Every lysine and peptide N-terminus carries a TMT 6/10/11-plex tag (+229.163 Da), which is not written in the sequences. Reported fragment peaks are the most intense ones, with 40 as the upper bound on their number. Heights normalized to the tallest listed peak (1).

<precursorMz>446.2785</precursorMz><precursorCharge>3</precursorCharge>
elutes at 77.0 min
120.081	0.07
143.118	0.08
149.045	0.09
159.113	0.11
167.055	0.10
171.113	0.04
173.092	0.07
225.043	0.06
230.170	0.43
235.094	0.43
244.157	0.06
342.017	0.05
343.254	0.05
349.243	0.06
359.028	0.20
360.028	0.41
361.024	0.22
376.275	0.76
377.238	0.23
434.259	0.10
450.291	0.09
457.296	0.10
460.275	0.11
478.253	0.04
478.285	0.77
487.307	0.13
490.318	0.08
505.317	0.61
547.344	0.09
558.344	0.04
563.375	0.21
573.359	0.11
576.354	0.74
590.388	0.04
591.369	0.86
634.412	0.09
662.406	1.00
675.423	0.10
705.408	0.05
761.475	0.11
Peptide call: FTIAVAEK, 0.99
PTMs: only the fixed ones
Theoretical neutral mass: 1335.8168 Da
Matched intensity: 75%
Bonds covered: 7 of 7
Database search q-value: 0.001
Observed mass: 1335.814 Da
Residues whose order the peaks leave open: none
Labelled peaks:
120.081	0.07 (imm. F)
143.118	0.08 (int. AV-CO)
149.045	0.09 (?)
159.113	0.11 (?)
167.055	0.10 (?)
171.113	0.04 (int. AV)
173.092	0.07 (?)
225.043	0.06 (?)
230.170	0.43 (intact tag)
235.094	0.43 (?)
244.157	0.06 (y2-H2O++)
342.017	0.05 (?)
343.254	0.05 (?)
349.243	0.06 (a1+)
359.028	0.20 (?)
360.028	0.41 (?)
361.024	0.22 (?)
376.275	0.76 (y1+)
377.238	0.23 (b1+)
434.259	0.10 (?)
450.291	0.09 (a2+)
457.296	0.10 (?)
460.275	0.11 (b2-H2O+)
478.253	0.04 (?)
478.285	0.77 (b2+)
487.307	0.13 (y2-H2O+)
490.318	0.08 (?)
505.317	0.61 (y2+)
547.344	0.09 (?)
558.344	0.04 (y3-H2O+)
563.375	0.21 (a3+)
573.359	0.11 (b3-H2O+)
576.354	0.74 (y3+)
590.388	0.04 (?)
591.369	0.86 (b3+)
634.412	0.09 (a4+)
662.406	1.00 (b4+)
675.423	0.10 (y4+)
705.408	0.05 (?)
761.475	0.11 (b5+)

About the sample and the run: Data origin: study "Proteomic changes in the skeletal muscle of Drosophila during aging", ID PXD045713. In terms of species, the sample is from Drosophila melanogaster. The sample: run type: fraction series; strain: w1118; material: thorax (skeletal muscle), male; mixed conditions: age 1 week and 8 weeks; fraction: 6. The proteins underwent trypsin digestion. Recorded with HCD fragmentation (instrument: Orbitrap Fusion).